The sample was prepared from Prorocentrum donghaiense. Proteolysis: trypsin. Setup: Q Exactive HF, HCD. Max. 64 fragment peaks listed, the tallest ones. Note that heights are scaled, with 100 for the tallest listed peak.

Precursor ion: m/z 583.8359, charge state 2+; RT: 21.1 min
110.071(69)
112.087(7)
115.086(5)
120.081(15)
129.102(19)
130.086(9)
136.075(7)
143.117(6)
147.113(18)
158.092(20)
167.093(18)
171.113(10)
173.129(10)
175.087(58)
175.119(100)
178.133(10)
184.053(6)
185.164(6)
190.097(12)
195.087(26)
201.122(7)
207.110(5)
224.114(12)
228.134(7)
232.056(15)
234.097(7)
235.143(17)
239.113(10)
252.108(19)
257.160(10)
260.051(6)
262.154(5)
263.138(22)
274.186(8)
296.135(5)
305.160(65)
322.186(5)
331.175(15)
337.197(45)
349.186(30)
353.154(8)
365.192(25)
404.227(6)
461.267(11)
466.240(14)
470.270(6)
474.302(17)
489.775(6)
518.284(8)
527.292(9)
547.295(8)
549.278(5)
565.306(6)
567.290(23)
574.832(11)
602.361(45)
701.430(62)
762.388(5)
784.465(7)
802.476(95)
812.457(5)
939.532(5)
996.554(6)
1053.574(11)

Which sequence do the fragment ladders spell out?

Precursor m/z = 583.8359, charge = 2+, neutral mass = 1165.657 Da.

We read the y series from the C-terminus, starting from water plus a proton (19.018):
y1 175.119: +156.101 = R
y2 274.186: +99.067 = V
y4 474.302: +200.116 = tentatively L/I + S, or T + V, order unknown
y5 602.361: +128.059 = Q
y6 701.430: +99.069 = V
y7 802.476: +101.046 = T
y8 939.532: +137.056 = H
y9 996.554: +57.022 = G
y10 1053.574: +57.020 = G
Subtract the last y ion from the whole peptide (MH+): 113.09 = L/I

For the b series, read from the N-terminus and start from a proton (1.007):
b2 171.113: +170.106 = tentatively A + V, or G + L/I, order unknown
b3 228.134: +57.021 = G
b4 365.192: +137.058 = H
b5 466.240: +101.048 = T
b6 565.306: +99.066 = V

These singly charged ions give only part of the sequence: LGGHTVQ[200.116]VR. Any L could be I.

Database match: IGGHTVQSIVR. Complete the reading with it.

200.116: SI, 200.116 by calculation
Peptide mass: 1165.657 Da (calculated).

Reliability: 0.99
Peak identities: [(110.07, "Imm-H"), (112.09, "Imm-R-NH3"), (143.12, "a2"), (158.09, "y1-NH3"), (167.09, "int(GH-CO)"), (171.11, "b2"), (173.13, "int(TV-CO)"), (175.12, "y1"), (195.09, "int(GH)"), (201.12, "int(TV)"), (228.13, "b3"), (239.11, "int(HT)"), (252.11, "int(GGH)"), (257.16, "y2-NH3"), (274.19, "y2"), (296.14, "int(GHT)"), (337.20, "a4"), (353.15, "int(GGHT)"), (365.19, "b4"), (461.27, "y8-H2O^2+"), (466.24, "b5"), (470.27, "y8^2+"), (474.30, "y4"), (489.78, "y9-H2O^2+"), (518.28, "y10-H2O^2+"), (527.29, "y10^2+"), (547.30, "b6-H2O"), (565.31, "b6"), (574.83, "p-H2O^2+"), (602.36, "y5"), (701.43, "y6"), (762.39, "b8-H2O"), (784.47, "y7-H2O"), (802.48, "y7"), (939.53, "y8"), (996.55, "y9"), (1053.57, "y10")]